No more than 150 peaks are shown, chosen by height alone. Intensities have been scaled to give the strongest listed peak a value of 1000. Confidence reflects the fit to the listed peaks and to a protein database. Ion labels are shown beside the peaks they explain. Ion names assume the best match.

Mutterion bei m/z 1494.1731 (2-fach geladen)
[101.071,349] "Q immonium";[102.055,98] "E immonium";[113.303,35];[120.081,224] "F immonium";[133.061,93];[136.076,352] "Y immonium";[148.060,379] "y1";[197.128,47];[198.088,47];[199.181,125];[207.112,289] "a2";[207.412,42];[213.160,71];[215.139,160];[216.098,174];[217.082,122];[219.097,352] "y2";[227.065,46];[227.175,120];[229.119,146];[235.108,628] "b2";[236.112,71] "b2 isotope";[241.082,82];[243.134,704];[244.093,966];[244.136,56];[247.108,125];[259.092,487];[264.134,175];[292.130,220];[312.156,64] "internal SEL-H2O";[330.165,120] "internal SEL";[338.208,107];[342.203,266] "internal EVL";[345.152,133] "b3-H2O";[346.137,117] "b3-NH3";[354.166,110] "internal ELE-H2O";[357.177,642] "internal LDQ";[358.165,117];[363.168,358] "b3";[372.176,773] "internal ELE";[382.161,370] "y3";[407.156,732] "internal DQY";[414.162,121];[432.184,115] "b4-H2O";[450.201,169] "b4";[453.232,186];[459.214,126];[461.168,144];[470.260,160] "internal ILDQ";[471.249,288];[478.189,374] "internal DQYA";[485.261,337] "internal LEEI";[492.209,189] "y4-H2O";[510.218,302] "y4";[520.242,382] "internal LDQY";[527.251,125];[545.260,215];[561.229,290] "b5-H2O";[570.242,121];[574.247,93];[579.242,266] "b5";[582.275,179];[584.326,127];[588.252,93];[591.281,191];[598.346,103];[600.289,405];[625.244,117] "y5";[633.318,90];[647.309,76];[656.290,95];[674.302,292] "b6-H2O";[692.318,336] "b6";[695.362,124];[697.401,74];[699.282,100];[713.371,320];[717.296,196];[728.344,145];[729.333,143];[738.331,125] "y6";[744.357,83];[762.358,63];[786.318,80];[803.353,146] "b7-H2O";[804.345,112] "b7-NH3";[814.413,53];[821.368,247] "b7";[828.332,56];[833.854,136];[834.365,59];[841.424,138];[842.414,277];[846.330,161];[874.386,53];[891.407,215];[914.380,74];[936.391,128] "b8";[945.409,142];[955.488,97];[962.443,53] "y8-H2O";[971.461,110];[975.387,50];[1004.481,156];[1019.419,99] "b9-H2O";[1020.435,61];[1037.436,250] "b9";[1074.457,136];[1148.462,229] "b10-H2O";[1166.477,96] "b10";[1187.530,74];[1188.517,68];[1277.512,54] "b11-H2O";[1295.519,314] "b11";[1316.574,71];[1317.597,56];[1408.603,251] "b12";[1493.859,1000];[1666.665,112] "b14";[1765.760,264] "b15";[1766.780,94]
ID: FSQSELEDTEELEEVLEEILDQYAE (99%)
Modifications: none
Elemental formula: C129H195N27O54
Monoisotopic mass: 2986.3343 Da
Precursor mass error: -0.9 ppm
Explained intensity: 51%
Precursor neutral mass: 2986.332 Da
Order not shown by the fragments: F1-S2, L16-I19

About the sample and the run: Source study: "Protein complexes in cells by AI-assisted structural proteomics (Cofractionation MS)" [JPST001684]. Sample species: Bacillus subtilis subsp. subtilis str. 168. The sample: strain: 168. Protein digestion was performed with trypsin. Spectra from Q Exactive.